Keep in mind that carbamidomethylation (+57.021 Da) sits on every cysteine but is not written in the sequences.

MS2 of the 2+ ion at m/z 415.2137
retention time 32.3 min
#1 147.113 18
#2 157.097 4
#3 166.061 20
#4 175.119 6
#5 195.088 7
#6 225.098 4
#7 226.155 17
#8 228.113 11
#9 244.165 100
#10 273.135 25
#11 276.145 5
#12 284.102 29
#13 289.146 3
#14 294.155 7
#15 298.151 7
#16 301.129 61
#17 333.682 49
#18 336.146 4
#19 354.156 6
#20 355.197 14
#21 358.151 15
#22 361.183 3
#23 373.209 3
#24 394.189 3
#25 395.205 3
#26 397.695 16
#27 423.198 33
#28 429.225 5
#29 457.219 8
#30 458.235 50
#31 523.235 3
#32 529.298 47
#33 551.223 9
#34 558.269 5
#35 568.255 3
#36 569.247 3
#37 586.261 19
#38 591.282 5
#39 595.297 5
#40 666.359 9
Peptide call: YHGVEPK
How sure: 99%
Theoretical neutral mass: 828.4130 Da
Error: -0.2 ppm
Bonds covered: 6 of 6
Residues whose order the peaks leave open: none
Matched peaks:
- 147.113: y1
- 157.097: internal GV
- 195.088: internal HG
- 226.155: y2-H2O
- 244.165: y2
- 273.135: a2
- 294.155: internal HGV
- 301.129: b2
- 333.682: y6²⁺
- 355.197: y3-H2O
- 358.151: b3
- 373.209: y3
- 423.198: internal HGVE
- 429.225: a4
- 457.219: b4
- 529.298: y5
- 558.269: a5
- 568.255: b5-H2O
- 586.261: b5
- 666.359: y6

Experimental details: Experimental condition: organism: Bdellovibrio bacteriovorus; material: cells; extract: whole cell extract; method: Q Exactive, HCD, 120 min gradient. The peptides result from digestion with trypsin. These are HCD spectra.